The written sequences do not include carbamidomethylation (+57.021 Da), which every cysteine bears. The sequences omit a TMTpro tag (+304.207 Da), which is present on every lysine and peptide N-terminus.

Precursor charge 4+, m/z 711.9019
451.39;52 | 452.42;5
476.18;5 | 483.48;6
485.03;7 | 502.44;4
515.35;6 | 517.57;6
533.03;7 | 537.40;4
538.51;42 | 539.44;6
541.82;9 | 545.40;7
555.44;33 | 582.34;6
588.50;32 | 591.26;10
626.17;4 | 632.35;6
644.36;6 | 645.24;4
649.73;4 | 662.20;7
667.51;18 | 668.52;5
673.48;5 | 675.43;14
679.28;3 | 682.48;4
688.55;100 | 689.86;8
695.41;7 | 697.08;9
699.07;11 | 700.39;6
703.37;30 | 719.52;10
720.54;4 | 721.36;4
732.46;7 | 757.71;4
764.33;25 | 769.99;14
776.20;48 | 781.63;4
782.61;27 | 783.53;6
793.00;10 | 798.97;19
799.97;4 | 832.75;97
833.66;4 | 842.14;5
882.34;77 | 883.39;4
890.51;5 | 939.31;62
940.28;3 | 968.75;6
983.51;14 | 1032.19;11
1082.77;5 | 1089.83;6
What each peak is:
451.39,y1+ +K
538.51,y2+ +S
667.51,y3+ +E
782.61,y4+ +D
968.75,y5+ +W
1082.77,y6+ +N
541.82,y6++
719.52,b7++
776.20,b8++ +L
832.75,b9++ +I
882.34,b10++ +V
939.31,b11++ +N
1032.19,b12++ +W
1089.83,b13++ +D
452.42,y1+ isotope
539.44,y2+ isotope
668.52,y3+ isotope
783.53,y4+ isotope
Possible identities:
- IKDDLEDLIVNWDESK: firm, 99%
Formula: C109[13C]21H209N23[15N]6O40; Monoisotopic mass: 2843.5738 Da; Precursor error: +1.6 ppm; Share of listed intensity explained: 50%; Protein: Protein ECT2 (ECT2, Q9H8V3); Position in protein: 515-530; Organism: Homo sapiens; Residues the ladder does not order: I1-D7

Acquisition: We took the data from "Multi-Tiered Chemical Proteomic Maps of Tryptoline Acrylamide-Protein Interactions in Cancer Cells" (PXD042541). Taxon: Homo sapiens. Human cancer cells treated with alkynylated stereoprobes; labelled proteins enriched and analysed by multiplexed chemoproteomic LC-MS/MS on Orbitrap Fusion/Eclipse. Experimental condition: strain: Ramos; material: cells. Proteolysis was carried out with trypsin. Fragment ions were generated by CID. Fragments were measured at unit resolution, so match them within 0.5 m/z.